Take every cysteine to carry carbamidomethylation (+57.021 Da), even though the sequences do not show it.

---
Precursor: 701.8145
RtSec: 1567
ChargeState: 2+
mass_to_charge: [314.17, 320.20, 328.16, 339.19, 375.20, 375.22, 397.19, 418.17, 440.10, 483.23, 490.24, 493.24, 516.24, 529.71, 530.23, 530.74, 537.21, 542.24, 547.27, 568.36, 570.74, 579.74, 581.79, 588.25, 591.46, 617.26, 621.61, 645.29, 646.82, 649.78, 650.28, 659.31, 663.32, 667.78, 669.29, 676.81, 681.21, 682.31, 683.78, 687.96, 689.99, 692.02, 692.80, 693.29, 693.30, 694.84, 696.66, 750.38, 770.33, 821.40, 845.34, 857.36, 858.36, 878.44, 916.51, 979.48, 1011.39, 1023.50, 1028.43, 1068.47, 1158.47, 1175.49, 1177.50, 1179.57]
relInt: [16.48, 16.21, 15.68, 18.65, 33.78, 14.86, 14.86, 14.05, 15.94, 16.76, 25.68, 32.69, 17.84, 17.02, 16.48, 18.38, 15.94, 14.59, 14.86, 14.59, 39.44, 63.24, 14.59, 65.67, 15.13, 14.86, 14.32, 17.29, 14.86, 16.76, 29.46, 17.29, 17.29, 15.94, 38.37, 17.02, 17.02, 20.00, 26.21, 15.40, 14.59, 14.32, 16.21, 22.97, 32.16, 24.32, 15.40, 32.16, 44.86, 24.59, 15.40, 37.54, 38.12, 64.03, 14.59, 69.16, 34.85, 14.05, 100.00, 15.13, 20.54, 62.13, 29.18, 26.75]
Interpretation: NLFGNSTEDYSR
Confidence: 90%
PTMs: none
Molecular formula: C59H87N17O23
Error: -1.2 ppm
Peak assignments:
y(5)+: 669.29
y(6)+: 770.33
y(7)+: 857.36
y(9)+: 1028.43
y(10)+: 1175.49
y(10)++: 588.25
b(3)+: 375.20
y(9)-NH3+: 1011.39
y(10)-NH3+: 1158.47
y(10)-NH3++: 579.74
parent-H2O++: 692.80
parent-NH3++: 693.30
y(7)+ isotope: 858.36

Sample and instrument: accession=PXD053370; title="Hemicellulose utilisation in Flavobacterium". Sample species: Flavobacterium sp. F52. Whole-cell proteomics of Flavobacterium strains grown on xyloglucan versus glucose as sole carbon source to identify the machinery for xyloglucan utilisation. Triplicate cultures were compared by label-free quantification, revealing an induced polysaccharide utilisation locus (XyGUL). The protease used was trypsin. Data acquired on Orbitrap Fusion.